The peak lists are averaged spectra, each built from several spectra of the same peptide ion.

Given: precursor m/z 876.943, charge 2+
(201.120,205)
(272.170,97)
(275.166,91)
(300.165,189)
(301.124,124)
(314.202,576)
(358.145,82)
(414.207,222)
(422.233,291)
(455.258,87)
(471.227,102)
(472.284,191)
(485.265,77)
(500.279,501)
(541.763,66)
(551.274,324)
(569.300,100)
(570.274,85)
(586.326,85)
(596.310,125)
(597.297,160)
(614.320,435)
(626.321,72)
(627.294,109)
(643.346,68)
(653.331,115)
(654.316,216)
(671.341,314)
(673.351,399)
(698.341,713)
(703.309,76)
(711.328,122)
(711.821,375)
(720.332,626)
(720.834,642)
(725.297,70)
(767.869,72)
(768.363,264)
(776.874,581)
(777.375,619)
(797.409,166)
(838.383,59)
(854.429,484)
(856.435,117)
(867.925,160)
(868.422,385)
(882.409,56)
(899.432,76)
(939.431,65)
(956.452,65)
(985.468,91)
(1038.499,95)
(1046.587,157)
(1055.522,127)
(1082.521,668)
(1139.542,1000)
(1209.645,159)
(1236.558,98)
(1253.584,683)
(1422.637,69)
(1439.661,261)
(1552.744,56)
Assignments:
1139.542: y10
698.341: y5
1253.584: y11
1082.521: y9
720.834: y12^2 isotope
720.332: y12^2
777.375: y13^2 isotope
776.874: y13^2
314.202: b3
500.279: b4
854.429: y7
614.320: b5
868.422: precursor-NH3^2
711.821: y12-NH3^2
551.274: y4
671.341: b6
422.233: y3
768.363: y13-NH3^2
1439.661: y12
414.207: IWN internal
654.316: b6-NH3
201.120: b2
472.284: a4
300.165: IW internal
797.409: y6
867.925: precursor-H2O^2
597.297: b5-NH3
1055.522: b10
596.310: b5-H2O
301.124: WN internal
711.328: y12-H2O^2
653.331: b6-H2O
627.294: y11^2
471.227: IWNG internal
1236.558: y11-NH3
272.170: IW-CO internal
1038.499: b10-NH3
985.468: y8
275.166: y2
570.274: y10^2
586.326: a5
358.145: WNG internal
899.432: b8
767.869: y13-H2O^2
1422.637: y12-NH3
643.346: a6
541.763: y9^2
939.431: b9-NH3
956.452: b9
1552.744: y13
882.409: b8-NH3
ID: TVIWNGPMGVFEFQK (99%)
Modifications: none | Elemental formula: C83H121N19O21S | Calculated monoisotopic mass: 1751.8705 Da | Cleavages seen: 12 of 14 | Stretches of unproven order: T1-V2, Q14-K15

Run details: organism=Zea mays. Fragmentation: CID.